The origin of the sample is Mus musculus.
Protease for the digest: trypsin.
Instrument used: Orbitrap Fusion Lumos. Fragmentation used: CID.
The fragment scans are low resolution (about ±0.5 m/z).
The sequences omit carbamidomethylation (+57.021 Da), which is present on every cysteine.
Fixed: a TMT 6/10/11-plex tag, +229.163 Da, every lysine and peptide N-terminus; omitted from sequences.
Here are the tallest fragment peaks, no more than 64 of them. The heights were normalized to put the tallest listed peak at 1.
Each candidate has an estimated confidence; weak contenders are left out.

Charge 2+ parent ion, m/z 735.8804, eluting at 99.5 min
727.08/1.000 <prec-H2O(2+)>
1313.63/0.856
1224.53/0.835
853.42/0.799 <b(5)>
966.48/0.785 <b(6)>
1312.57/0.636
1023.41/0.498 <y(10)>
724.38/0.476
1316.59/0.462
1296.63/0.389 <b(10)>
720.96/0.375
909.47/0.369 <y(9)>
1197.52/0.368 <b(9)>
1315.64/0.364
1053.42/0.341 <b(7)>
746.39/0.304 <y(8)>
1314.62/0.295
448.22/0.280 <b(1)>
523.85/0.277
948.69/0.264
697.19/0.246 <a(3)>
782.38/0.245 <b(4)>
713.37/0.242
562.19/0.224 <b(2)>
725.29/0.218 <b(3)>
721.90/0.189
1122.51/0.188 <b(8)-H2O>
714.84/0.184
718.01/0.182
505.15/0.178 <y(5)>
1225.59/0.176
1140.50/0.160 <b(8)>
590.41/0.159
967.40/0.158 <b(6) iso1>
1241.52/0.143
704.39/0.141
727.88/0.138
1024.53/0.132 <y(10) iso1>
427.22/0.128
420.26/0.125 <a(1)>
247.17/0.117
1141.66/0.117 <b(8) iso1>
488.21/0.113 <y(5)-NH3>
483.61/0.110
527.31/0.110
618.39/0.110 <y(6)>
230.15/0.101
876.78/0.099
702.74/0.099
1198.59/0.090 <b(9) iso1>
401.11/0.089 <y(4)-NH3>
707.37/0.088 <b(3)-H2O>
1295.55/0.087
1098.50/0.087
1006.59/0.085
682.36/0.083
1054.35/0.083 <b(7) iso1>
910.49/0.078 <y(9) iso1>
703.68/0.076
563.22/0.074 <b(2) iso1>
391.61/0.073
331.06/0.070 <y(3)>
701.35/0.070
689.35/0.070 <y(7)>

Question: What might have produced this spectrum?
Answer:
#1 W(+31.99)NYGALSSGVR (prob. 0.90)

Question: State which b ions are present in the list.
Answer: b1, b2, b3, b4, b5, b6, b7, b8, b9 and b10.

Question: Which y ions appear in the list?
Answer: y3, y5, y6, y7, y8, y9 and y10.

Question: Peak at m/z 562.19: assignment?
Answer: The ion at m/z 562.19 is b(2), corresponding to the first 2 residues (WN), charge 1+.